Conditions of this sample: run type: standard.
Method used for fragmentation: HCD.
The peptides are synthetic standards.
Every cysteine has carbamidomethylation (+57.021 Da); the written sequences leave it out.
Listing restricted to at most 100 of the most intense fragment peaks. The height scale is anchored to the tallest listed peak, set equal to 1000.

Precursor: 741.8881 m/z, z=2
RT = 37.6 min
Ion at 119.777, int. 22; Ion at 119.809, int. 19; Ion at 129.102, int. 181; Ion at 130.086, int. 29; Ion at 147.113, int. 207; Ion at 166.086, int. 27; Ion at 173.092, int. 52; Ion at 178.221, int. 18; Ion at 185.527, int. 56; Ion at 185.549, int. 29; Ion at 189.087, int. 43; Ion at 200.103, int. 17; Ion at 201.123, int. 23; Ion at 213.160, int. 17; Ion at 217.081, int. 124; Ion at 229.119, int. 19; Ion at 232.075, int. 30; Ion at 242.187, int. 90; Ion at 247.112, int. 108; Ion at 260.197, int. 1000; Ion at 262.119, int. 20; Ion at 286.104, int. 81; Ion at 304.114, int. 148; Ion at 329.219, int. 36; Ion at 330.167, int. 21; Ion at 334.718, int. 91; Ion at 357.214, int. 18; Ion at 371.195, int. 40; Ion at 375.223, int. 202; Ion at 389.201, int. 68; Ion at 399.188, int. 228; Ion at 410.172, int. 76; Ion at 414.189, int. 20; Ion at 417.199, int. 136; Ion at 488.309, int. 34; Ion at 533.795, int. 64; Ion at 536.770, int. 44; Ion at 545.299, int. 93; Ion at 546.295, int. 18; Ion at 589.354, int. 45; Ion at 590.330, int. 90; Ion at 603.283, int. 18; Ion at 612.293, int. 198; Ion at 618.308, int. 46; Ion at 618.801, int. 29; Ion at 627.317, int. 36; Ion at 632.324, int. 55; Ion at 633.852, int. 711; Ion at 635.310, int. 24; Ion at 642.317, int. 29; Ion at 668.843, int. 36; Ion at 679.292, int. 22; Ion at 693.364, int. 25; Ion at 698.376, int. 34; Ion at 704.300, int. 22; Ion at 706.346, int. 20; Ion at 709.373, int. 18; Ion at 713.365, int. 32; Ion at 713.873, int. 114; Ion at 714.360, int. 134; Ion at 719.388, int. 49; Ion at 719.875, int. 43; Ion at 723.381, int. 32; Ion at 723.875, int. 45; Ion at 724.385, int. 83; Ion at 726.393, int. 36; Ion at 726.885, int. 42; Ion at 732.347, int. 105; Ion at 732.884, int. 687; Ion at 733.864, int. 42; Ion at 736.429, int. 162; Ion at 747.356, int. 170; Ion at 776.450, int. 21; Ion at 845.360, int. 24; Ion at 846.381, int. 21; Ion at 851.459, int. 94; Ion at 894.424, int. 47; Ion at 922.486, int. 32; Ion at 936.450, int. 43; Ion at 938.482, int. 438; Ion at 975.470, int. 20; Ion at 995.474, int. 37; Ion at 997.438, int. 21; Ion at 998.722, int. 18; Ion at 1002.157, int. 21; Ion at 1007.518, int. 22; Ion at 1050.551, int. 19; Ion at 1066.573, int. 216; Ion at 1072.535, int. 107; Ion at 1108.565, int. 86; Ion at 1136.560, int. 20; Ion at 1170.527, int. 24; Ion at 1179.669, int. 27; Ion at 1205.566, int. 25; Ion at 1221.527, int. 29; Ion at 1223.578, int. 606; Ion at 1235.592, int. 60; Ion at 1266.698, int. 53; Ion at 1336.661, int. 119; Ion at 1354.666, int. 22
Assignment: SESLKSDFTIDLK, near certain, 99%
Formula: C65H107N15O24
Theoretical neutral mass: 1481.7613 Da
Mass error: +0.2 ppm
Intensity explained: 76%
Backbone bonds with an ion: 12 of 12
Stretches of unproven order: none
Matched peaks: y1-H2O at 129.102; y1-NH3 at 130.086; y1 at 147.113; a2 at 189.087; int SL at 201.123; b2 at 217.081; int ID at 229.119; y2-H2O at 242.187; y2 at 260.197; b3-H2O at 286.104; b3 at 304.114; int SLK at 329.219; int ESL at 330.167; y3-H2O at 357.214; y3 at 375.223; a4 at 389.201; b4-H2O at 399.188; b4 at 417.199; y4 at 488.309; y9^2 at 533.795; b5 at 545.299; y5 at 589.354; y10^2 at 590.330; b11-H2O^2 at 603.283; b11^2 at 612.293; b6 at 632.324; y11^2 at 633.852; b12^2 at 668.843; y12^2 at 698.376; y6-NH3 at 719.388; parent-H2O^2 at 732.884; y6 at 736.429; b7 at 747.356; y7 at 851.459; b8 at 894.424; y8 at 938.482; b9 at 995.474; y9 at 1066.573; b10 at 1108.565; y10 at 1179.669; b11-H2O at 1205.566; b11 at 1223.578; y11 at 1266.698; b12 at 1336.661